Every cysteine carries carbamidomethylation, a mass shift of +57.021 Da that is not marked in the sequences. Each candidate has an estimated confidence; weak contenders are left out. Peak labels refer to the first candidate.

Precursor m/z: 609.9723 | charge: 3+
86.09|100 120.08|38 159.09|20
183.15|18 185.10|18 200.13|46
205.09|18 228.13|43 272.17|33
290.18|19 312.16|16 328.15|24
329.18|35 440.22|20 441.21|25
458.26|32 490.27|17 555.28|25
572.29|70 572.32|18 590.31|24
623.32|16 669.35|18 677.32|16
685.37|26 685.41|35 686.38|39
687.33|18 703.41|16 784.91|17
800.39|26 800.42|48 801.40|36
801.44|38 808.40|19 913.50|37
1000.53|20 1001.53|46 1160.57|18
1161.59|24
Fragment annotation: y2+ +PR = 272.17, y3+ +W = 458.26, y4+ +N = 572.29, y5+ +I = 685.37, y6+ +D = 800.42, y7+ +L = 913.50, y8+ +S = 1000.53, y9+ +C = 1160.57, b2+ +NI = 228.13, b3+ +T = 329.18, b5+ +EP = 555.28, b3-NH3+ = 312.16, b4-H2O+ = 440.22, b4-NH3+ = 441.21
Candidates, best first:
1. NITEPLCSLDINWPR (high, 99%)
Monoisotopic mass: 1826.8985 Da; Taxon: Homo sapiens; Neutral mass: 1826.895 Da

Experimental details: Organism(s): Homo sapiens. Sample conditions: strain: 414C2 induced pluripotent stem cell line; material: cells. The peptides come from proteins digested with trypsin. Instrument = TripleTOF 5600.